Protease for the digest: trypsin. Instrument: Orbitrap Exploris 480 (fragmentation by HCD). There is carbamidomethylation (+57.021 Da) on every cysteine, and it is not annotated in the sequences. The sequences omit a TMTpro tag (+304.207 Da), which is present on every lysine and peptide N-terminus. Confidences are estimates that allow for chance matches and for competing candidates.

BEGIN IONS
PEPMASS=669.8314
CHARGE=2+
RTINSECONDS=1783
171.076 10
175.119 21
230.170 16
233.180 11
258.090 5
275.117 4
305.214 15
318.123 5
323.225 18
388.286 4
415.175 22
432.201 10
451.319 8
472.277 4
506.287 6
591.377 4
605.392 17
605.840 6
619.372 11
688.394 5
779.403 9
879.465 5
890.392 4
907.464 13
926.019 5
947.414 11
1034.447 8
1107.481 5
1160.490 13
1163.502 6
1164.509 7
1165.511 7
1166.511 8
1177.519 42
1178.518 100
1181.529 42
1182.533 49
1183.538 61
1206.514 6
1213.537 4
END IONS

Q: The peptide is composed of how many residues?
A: Residues: 9.

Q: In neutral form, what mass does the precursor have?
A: Computed: 1337.648 Da. Method: (m/z − 1.00728) × 2.

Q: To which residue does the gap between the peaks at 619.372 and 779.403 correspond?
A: Spacing 160.031 -> cysteine (C) with carbamidomethylation, residue mass 160.031.

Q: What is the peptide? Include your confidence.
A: SGGLCQPCR
Probability: 0.99
Not ruled out: none found

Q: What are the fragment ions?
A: 175.119 (y1) | 305.214 (cleaved tag) | 318.123 (y2-NH3) | 415.175 (y3-NH3) | 432.201 (y3) | 506.287 (b3) | 591.377 (a4) | 619.372 (b4) | 779.403 (b5) | 879.465 (a6) | 890.392 (y7) | 907.464 (b6) | 947.414 (y8)

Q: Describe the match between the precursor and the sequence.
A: Computed m/z 669.8325, giving -1.7 ppm error.

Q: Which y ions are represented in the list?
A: y1, y3, y7 and y8.